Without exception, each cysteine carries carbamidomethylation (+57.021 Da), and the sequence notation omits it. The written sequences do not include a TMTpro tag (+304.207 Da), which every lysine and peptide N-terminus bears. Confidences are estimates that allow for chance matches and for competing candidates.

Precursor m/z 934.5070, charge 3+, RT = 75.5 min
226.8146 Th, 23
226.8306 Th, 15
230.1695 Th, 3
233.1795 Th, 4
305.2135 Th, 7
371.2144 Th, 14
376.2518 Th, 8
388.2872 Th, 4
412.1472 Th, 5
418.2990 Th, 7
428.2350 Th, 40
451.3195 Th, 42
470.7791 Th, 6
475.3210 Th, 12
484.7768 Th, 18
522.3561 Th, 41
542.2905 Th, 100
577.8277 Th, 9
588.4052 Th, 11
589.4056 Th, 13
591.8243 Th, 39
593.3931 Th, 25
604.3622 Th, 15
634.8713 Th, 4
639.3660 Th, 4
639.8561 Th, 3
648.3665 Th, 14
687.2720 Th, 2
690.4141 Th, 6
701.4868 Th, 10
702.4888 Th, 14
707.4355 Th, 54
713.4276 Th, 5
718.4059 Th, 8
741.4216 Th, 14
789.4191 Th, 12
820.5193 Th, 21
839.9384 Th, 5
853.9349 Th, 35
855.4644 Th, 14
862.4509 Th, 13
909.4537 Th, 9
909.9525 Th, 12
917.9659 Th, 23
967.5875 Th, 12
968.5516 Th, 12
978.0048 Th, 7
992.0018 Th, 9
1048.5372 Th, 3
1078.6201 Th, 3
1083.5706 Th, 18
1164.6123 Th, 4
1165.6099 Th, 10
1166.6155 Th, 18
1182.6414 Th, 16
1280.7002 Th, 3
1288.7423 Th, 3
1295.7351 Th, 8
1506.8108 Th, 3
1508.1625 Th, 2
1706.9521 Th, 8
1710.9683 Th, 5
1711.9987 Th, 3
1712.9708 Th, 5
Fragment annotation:
451.3195,y1
522.3561,y2
593.3931,y3
707.4355,y4
820.5193,y5
967.5875,y6
418.2990,b1
475.3210,b2
604.3622,b3
741.4216,b4
371.2144,b4^2
855.4644,b5
428.2350,b5^2
968.5516,b6
484.7768,b6^2
1083.5706,b7
542.2905,b7^2
1182.6414,b8
591.8243,b8^2
1295.7351,b9
648.3665,b9^2
789.4191,b12^2
853.9349,b13^2
917.9659,b14^2
690.4141,y4-NH3
1078.6201,y7-NH3
1165.6099,b8-NH3
639.3660,b9-H2O^2
639.8561,b9-NH3^2
909.4537,b14-NH3^2
713.4276,a4
412.1472,int. E[-18.0106]GNE
305.2135,intact tag
909.9525,b14-NH3^2 iso1
Ranking:
  LGEHNIDVLE[-18.0106]GNEQFINAAK - 80%
  LGEHNIDVLEGNE[-18.0106]QFINAAK - 10%
  something else - 10%
The peaks do not settle the modification site.
Taxon: Sus scrofa; Measured neutral mass: 2800.499 Da

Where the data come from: Proteins were cut into peptides with trypsin. Instrument = Orbitrap Fusion Lumos.